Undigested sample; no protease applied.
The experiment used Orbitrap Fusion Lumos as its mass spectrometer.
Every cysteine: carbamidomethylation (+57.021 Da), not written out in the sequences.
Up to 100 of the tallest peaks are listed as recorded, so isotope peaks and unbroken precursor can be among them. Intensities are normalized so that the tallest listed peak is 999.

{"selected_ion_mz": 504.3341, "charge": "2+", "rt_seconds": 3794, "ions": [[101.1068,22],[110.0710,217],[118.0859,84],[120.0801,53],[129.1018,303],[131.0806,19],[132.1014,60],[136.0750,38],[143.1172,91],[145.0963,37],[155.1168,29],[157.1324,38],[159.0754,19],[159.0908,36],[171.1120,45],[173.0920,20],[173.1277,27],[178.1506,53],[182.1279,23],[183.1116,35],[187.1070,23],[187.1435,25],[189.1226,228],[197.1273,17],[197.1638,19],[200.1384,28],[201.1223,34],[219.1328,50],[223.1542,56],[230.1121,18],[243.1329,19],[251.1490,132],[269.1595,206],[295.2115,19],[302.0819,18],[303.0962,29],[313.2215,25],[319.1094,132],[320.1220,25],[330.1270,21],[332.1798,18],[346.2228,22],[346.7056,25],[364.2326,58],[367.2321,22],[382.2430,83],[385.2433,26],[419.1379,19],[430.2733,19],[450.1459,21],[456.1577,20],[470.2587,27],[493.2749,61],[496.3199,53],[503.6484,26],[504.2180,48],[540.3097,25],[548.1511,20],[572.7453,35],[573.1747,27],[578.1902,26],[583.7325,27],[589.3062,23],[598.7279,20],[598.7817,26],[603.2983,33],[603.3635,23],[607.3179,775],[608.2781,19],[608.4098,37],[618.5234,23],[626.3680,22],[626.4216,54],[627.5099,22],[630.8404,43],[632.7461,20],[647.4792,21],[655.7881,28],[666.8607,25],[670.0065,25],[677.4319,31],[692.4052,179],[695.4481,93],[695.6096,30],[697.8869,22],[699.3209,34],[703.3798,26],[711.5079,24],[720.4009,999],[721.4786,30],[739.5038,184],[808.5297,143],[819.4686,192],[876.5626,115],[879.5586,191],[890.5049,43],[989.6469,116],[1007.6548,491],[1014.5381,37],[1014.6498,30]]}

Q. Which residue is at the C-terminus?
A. Leucine or isoleucine (L/I).

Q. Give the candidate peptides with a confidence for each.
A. KALSIILHL, 99%

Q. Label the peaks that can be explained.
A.
132.1014  y1+
269.1595  y2+
382.2430  y3+
608.4098  y5+
695.4481  y6+
808.5297  y7+
879.5586  y8+
200.1384  b2+
313.2215  b3+
626.4216  b6+
739.5038  b7+
876.5626  b8+
251.1490  y2-H2O+
364.2326  y3-H2O+
677.4319  y6-H2O+
182.1279  b2-H2O+
183.1116  b2-NH3+
295.2115  b3-H2O+
430.2733  b8-NH3++
101.1068  a1+
711.5079  a7+
1007.6548  prec+
385.2433  internal ALSI
110.0710  immonium H

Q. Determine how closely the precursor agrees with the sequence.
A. That is an error of -0.3 ppm, since the calculated m/z is 504.3342.

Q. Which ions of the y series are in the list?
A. y1, y2, y3, y5, y6, y7 and y8.

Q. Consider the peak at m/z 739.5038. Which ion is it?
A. m/z 739.5038 is due to b7+, that is, the first 7 residues (KALSIIL), charge 1+.

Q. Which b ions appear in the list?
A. b2, b3, b6, b7 and b8.